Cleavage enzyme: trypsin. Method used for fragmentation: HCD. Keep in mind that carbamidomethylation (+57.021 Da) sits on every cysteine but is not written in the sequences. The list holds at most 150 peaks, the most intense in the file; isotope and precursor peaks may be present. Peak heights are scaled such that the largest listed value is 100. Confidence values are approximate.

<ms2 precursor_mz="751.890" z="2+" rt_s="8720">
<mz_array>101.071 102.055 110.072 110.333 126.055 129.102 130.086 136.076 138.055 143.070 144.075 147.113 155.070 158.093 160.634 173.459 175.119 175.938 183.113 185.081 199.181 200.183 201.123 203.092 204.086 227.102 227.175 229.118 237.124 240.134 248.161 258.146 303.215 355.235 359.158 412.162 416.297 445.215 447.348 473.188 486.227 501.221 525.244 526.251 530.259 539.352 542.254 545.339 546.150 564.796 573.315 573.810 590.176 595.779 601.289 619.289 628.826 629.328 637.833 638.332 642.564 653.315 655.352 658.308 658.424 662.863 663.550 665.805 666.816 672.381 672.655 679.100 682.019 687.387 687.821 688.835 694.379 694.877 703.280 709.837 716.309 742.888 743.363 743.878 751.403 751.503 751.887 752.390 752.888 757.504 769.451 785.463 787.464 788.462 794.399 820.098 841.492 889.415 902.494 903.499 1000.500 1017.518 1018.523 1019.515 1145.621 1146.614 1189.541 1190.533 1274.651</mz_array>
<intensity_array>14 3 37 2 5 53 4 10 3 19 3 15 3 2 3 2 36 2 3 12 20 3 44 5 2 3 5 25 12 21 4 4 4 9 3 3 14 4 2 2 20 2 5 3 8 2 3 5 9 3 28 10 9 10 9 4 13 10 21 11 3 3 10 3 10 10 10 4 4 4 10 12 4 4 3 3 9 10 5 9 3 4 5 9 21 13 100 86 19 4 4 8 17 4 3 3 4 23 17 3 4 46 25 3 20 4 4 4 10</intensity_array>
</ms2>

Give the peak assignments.
175.119 -> y1 +R, 303.215 -> y2 +K, 416.297 -> y3 +L, 545.339 -> y4 +E, 658.424 -> y5 +L, 787.464 -> y6 +E, 902.494 -> y7 +D, 1017.518 -> y8 +D, 1145.621 -> y9 +K, 573.315 -> y9 2+, 1274.651 -> y10 +E, 637.833 -> y10 2+, 694.379 -> y11 2+ +L, 229.118 -> b2 +DL, 601.289 -> b5 +EKD, 716.309 -> b6 +D, 158.093 -> y1-NH3, 769.451 -> y6-H2O, 1000.500 -> y8-NH3, 564.796 -> y9-NH3 2+, 628.826 -> y10-H2O 2+, 201.123 -> a2, 742.888 -> precursor-H2O 2+, 743.363 -> precursor-NH3 2+, 751.887 -> precursor 2+, 359.158 -> internal KDD, 473.188 -> internal DDEL, 102.055 -> immonium E, 629.328 -> y10-H2O 2+ isotope, 638.332 -> y10 2+ isotope, 694.877 -> y11 2+ isotope, 752.390 -> precursor 2+ isotope, 752.888 -> precursor 2+ 2nd isotope, 788.462 -> y6 isotope, 903.499 -> y7 isotope, 1018.523 -> y8 isotope

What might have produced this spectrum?
DLEKDDELELKR (99%)

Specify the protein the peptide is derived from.
Spermatogenesis-associated protein 6 (SPATA6, Q9NWH7), residues 402 to 413.

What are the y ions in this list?
y1, y2, y3, y4, y5, y6, y7, y8, y9, y10 and y11.